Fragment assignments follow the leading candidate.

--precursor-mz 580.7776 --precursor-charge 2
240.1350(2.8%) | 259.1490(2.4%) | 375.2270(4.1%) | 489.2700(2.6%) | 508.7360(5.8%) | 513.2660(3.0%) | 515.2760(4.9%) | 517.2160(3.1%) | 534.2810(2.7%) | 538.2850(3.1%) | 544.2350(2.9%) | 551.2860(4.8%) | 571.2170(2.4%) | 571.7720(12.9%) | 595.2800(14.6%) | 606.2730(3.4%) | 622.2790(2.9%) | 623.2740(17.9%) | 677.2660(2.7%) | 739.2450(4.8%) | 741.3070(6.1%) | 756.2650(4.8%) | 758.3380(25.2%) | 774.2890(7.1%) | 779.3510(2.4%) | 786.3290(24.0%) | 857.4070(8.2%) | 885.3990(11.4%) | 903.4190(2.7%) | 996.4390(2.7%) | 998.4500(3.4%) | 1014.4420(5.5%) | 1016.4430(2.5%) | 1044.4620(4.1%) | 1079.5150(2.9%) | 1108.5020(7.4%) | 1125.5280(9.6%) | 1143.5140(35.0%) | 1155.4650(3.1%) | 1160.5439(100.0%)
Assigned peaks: 375.23 y3 +VEK, 538.29 y4 +Y, 677.27 y5 +D(al), 623.27 b5, 786.33 b6 +Y, 885.40 b7 +V, 1014.44 b8 +E, 774.29 y6-NH3, 240.14 b2-NH3, 996.44 b8-H2O, 758.34 a6, 857.41 a7, 571.77 prec-H2O²⁺, 1160.54 prec
Interpretation: KQINDYVEK + an aluminium ion in place of three protons (+23.958 Da) (site open)
Posterior probability: 0.90
Competing matches: none
Protein: Alpha-1-antitrypsin (SERPINA1, P01009)
Position in protein: 179-187
Protein's organism: Homo sapiens
Measured neutral mass: 1159.541 Da

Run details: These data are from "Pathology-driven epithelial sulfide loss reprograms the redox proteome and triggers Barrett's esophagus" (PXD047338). Biological source: Homo sapiens. Recorded for this sample: material: esophageal biopsy. Proteolysis: trypsin. Mass spectrometer used: timsTOF Pro 2.